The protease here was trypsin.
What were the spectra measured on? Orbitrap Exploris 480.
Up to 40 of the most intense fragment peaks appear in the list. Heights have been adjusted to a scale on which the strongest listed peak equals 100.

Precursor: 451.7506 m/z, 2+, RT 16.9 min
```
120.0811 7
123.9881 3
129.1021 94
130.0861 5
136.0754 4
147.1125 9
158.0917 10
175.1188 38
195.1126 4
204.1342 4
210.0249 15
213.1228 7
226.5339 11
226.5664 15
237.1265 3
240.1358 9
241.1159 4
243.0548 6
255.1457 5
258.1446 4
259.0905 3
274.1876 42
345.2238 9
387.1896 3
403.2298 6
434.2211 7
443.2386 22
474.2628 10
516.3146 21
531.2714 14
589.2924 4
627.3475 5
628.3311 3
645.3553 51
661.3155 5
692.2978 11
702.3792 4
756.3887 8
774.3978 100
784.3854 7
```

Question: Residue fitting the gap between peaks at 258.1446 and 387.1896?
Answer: The difference is 129.0450, which corresponds to glutamate (E), residue mass 129.0426.

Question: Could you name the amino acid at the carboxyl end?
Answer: Arginine [R].

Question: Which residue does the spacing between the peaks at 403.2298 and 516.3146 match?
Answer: Observed difference: 113.0848. Matching residue: leucine or isoleucine (L/I). Residue mass: 113.0841.

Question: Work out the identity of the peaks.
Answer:
y1-NH3: 158.0917
y1: 175.1188
b2-H2O: 240.1358
b2-NH3: 241.1159
b2: 258.1446
internal-EE: 259.0905
b3: 387.1896
y3: 403.2298
p-NH3++: 443.2386
y4: 516.3146
y5-H2O: 627.3475
y5-NH3: 628.3311
y5: 645.3553
y6-H2O: 756.3887
y6: 774.3978

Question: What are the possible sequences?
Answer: KEELVER
Conf.: 98%
Also possible: none found

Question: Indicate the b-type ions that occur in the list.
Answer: b2 and b3.

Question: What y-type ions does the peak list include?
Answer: y1, y3, y4, y5 and y6.

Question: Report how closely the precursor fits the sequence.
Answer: Theoretical m/z 451.7507; mass error -0.3 ppm.